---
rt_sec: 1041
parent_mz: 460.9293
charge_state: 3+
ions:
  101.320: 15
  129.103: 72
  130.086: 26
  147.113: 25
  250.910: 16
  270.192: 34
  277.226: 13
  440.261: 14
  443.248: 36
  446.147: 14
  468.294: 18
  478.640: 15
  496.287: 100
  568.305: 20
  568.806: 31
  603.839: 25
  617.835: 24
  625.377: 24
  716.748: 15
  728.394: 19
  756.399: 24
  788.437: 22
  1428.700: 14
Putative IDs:
  RLPEPYKGHGVK: 0.99
Modified residues: none | Elemental formula: C63H101N19O16 | Theoretical neutral mass: 1379.7674 Da | Mass error: -0.9 ppm | Explained intensity: 75% | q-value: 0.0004 | From protein: Large ribosomal subunit protein uL6 (rplF, A0A4P9C8I4) | Position in protein: 152-163 | Residues whose order the peaks leave open: R1-L2, P3-E4, K7-G8, H9-G10
Identified fragments:
  129.103 y1-H2O
  130.086 y1-NH3
  147.113 y1
  270.192 b2
  440.261 y4
  443.248 y8 2+
  468.294 a4
  496.287 b4
  568.305 b10 2+
  603.839 y11-H2O 2+
  617.835 b11 2+
  625.377 y6
  756.399 b6
  788.437 y7

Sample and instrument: Taxonomy: Eubacterium maltosivorans. Eubacterium maltosivorans, a human gut bacterium, was grown on different quaternary amines (carnitine, choline, betaine) and a further condition to identify proteins such as trimethylamine methyltransferases and bacterial microcompartment proteins involved in their degradation. Each condition was done in two biological replicates and analysed by shotgun proteomics. Experimental condition: material: cells; medium: basal medium with 2.5 g/L peptone and 2.5 g/L yeast extract; time: late exponential phase. Enzyme used for proteolysis: trypsin. Recorded with HCD fragmentation (instrument: Orbitrap Exploris 480).